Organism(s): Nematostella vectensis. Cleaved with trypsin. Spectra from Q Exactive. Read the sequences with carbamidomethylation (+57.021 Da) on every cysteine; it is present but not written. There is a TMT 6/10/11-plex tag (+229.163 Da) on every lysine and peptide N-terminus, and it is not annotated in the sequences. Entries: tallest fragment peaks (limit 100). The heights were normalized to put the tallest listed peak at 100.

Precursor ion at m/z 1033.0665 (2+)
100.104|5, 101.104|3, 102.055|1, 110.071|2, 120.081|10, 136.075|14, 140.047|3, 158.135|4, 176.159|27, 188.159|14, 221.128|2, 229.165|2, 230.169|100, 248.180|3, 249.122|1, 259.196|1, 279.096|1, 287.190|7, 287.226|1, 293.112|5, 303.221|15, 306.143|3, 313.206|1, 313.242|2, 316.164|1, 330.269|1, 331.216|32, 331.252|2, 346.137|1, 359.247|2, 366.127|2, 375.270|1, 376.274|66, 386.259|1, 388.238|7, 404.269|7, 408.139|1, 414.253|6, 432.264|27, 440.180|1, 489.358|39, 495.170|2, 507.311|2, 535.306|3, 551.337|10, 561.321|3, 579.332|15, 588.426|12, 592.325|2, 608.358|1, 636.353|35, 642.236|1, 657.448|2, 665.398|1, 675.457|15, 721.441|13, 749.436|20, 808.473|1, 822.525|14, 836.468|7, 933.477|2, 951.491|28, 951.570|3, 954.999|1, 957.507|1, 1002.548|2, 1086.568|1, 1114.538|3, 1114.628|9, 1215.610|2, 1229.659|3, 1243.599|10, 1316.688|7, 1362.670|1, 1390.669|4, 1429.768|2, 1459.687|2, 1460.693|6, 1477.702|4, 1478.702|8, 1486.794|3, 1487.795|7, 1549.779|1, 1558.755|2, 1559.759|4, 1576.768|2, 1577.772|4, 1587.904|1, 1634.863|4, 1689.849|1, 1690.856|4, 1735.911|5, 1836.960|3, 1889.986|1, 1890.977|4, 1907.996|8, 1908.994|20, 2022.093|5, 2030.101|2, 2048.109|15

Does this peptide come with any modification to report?
No, none to report.

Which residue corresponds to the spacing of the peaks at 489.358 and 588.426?
The difference is 99.068, which corresponds to valine (V), residue mass 99.068.

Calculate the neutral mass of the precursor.
2064.118 Da, found by subtracting 1.00728 from the m/z and multiplying the difference by 2.

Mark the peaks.
y1 +K 376.274 | y2 +L 489.358 | y3 +V 588.426 | y4 +S 675.457 | y5 +F 822.525 | y6 +E 951.570 | y7 +Y 1114.628 | y8 +D 1229.659 | y9 +S 1316.688 | y10 +I 1429.768 | y11 +G 1486.794 | b1 +T 331.216 | b2 +T 432.264 | b3 +F 579.332 | b4 +G 636.353 | b5 +I 749.436 | b6 +S 836.468 | b7 +D 951.491 | b9 +YE 1243.599 | b10 +F 1390.669 | b11 +S 1477.702 | b12 +V 1576.768 | b13 +L 1689.849 | y1-NH3 359.247 | y4-H2O 657.448 | b2-H2O 414.253 | b3-H2O 561.321 | b7-H2O 933.477 | b11-H2O 1459.687 | b12-H2O 1558.755 | a1 303.221 | a2 404.269 | a3 551.337 | a4 608.358 | a5 721.441 | a6 808.473 | a9 1215.610 | a10 1362.670 | internal TF-CO 221.128 | internal TF 249.122 | internal DY 279.096 | internal YE 293.112 | internal TFG 306.143 | internal SDY 366.127 | internal DYE 408.139 | internal YEF 440.180 | internal SDYE 495.170 | imm. E 102.055 | imm. F 120.081 | imm. Y 136.075 | whole tag 230.169

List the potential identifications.
#1 TTFGISDYEFSVLK 99%